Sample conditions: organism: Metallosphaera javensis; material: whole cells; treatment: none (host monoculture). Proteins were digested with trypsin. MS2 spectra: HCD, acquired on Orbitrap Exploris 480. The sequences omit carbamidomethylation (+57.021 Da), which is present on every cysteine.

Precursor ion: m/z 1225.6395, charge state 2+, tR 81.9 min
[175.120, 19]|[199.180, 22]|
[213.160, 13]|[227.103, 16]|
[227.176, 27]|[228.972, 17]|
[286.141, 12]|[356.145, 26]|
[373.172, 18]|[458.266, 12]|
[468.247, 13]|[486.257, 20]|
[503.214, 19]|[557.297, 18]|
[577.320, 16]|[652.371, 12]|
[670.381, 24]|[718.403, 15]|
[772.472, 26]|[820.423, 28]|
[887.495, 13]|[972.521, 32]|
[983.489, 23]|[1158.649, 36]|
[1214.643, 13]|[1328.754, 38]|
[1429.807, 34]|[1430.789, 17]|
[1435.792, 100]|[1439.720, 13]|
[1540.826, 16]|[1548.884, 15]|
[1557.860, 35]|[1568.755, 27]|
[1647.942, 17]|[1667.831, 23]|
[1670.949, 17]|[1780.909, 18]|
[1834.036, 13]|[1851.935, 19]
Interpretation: IGDTVIALVEDVELYGWTTDIK
Probability: 90%
Calculated mass: 2449.2628 Da | Error: +0.7 ppm | Share of listed intensity explained: 31% | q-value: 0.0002 | Observed mass: 2449.264 Da | Stretches of unproven order: I1-D3, T4-V5, D11-L14, G16-W17, T18-K22
Matched peaks: 286.14 = b3 | 373.17 = int GDTV | 458.27 = y4-H2O | 468.25 = b5-H2O | 486.26 = b5 | 577.32 = y5 | 652.37 = b7-H2O | 670.38 = b7 | 820.42 = y7 | 983.49 = y8 | 1439.72 = y12 | 1568.76 = y13 | 1667.83 = y14 | 1780.91 = y15 | 1851.94 = y16
Likely interfering peptide: DYPEEFIQTGISAIDGLNSLLR (2+, m/z 1226.12): 175.12 = y1 | 772.47 = y7 | 887.50 = y8 | 1158.65 = y11 | 1328.75 = y13 | 1429.81 = y14 | 1557.86 = y15 | 1670.95 = y16